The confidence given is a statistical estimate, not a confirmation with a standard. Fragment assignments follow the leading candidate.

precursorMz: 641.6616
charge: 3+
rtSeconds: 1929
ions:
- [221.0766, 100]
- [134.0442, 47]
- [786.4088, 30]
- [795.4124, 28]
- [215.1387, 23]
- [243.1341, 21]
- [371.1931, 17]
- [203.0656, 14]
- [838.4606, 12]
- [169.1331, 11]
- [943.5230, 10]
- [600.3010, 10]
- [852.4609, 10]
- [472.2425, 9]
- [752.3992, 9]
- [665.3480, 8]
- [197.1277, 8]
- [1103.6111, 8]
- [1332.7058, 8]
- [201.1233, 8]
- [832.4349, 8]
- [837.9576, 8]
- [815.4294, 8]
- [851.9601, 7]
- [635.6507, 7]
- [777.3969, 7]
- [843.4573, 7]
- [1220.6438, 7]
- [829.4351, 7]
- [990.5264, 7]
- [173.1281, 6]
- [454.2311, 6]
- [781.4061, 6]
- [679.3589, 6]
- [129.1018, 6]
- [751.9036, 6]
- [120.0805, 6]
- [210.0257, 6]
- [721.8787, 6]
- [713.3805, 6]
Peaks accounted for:
ion	m/z
y1 +D	134.0442
y2 +S	221.0766
b2 +LE	243.1341
b3 +Q	371.1931
b4 +T	472.2425
b5 +Q	600.3010
b7 +KS	815.4294
b8 +K	943.5230
b13++	751.9036
b14++ +S	795.4124
b15++ +L	851.9601
y2-H2O	203.0656
b4-H2O	454.2311
b14-H2O++	786.4088
a2	215.1387
precursor-H2O+++	635.6507
PV-CO internal	169.1331
SL-CO internal	173.1281
PV internal	197.1277
SL internal	201.1233
imm(F)	120.0805
b13++ iso1	752.3992
b15++ iso1	852.4609
Best hit: LEQTQKSKPVFSESLSD (confidence 99%)
Molecular formula: C83H135N21O31
Calculated mass: 1921.9633 Da
Precursor error: -0.2 ppm
Cleavages seen: 10 of 16
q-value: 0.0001
Source protein: Mitochondrial import inner membrane translocase subunit Tim8 A (TIMM8A, O60220)
Protein positions: 81-97
Organism: Homo sapiens

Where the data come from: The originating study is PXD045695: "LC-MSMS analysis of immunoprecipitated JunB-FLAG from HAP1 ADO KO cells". Organism of origin: Homo sapiens. Recorded for this sample: strain: HAP1; material: cells; genotype: ADO knockout, transfected with JUNB-FLAG plasmid; health: chronic myelogenous leukemia derived cell line; treatment: non-targeting control siRNA; dose: 25 nM siRNA; medium: IMDM; extract: JUNB-FLAG immunoprecipitation (Flag-Trap), Arg-C digest. Instrument used: Orbitrap Eclipse. Fragmentation used: HCD.